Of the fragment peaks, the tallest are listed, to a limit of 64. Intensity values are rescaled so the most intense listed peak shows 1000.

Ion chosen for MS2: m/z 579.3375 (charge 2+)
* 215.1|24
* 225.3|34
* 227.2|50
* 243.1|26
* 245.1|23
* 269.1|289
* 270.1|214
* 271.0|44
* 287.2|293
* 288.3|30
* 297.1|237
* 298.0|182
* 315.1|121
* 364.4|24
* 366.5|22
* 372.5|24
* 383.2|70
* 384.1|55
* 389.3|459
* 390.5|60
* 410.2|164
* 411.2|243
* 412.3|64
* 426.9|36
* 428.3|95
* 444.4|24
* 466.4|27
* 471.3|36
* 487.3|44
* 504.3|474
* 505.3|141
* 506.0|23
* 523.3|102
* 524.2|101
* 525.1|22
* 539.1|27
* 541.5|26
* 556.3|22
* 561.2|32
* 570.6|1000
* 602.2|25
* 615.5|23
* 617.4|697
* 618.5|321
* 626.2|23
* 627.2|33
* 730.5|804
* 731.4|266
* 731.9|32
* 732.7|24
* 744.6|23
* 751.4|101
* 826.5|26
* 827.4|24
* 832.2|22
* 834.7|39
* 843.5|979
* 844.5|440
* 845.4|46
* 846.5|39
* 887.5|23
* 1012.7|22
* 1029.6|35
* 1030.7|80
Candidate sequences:
1) QWLLIDTLR - 0.99
Formula: C54H88N14O14
Theoretical neutral mass: 1156.6604 Da
Explained intensity: 79%
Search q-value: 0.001
Neutral mass: 1156.660 Da
Explained peaks:
mz,ion
288.3,y2
389.3,y3
504.3,y4
617.4,y5
730.5,y6
843.5,y7
1029.6,y8
315.1,b2
428.3,b3
541.5,b4
487.3,y4-NH3
826.5,y7-NH3
1012.7,y8-NH3
297.1,b2-H2O
410.2,b3-H2O
411.2,b3-NH3
523.3,b4-H2O
751.4,b6-H2O
287.2,a2
570.6,precursor-H2O^2
390.5,y3+i
412.3,b3-NH3+i
505.3,y4+i
618.5,y5+i
731.4,y6+i
844.5,y7+i

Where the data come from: Material from Arabidopsis thaliana was analysed. Conditions of this sample: genotype: DCS6 overexpression (YFP tag); treatment: immunoprecipitation bait DCS6 (YFP tag). Proteins were subjected to digestion with trypsin. How were the spectra acquired? On Orbitrap Fusion, using HCD. Expect fragment mass errors of up to 0.5 m/z.